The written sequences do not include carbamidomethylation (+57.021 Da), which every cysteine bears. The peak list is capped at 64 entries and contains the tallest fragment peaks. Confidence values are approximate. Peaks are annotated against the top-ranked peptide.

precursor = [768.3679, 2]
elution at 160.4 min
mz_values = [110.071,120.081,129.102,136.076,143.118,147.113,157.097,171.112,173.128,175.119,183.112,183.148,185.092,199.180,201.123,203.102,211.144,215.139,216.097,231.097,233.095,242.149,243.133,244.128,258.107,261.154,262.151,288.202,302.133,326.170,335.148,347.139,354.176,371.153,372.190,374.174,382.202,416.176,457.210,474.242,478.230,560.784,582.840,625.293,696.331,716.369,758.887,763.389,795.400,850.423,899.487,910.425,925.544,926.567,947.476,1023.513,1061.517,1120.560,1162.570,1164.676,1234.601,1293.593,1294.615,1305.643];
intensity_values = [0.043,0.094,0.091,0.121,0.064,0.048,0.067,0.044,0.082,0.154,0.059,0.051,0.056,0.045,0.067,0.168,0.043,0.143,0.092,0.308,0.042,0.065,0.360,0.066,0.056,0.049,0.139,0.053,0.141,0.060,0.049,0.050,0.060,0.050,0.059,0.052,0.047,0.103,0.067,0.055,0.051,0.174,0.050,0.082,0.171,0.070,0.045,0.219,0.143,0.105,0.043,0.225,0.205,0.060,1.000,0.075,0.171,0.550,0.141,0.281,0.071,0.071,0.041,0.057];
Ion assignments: 120.081: imm(F); 175.119: y_1; 215.139: a_2; 243.133: b_2; 335.148: y_2; 347.139: internal MTN; 374.174: b_3; 382.202: y_6 2+; 457.210: b_4-H2O; 474.242: y_8 2+; 763.389: y_6; 850.423: y_7; 947.476: y_8; 1061.517: y_9; 1162.570: y_10; 1293.593: y_11
Leading candidate: LEMTNPSPFALCR
Certainty: near certain, 99%
Precursor mass error: -3.9 ppm; Share of listed intensity explained: 37%; Backbone bonds with an ion: 8 of 12; Precursor neutral mass: 1534.721 Da

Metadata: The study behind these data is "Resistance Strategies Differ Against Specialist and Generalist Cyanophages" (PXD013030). Sample details: organism: Synechococcus; treatment: cyanophage infection. The digesting enzyme was trypsin. For these measurements the instrument was Q Exactive and fragmentation was done by HCD.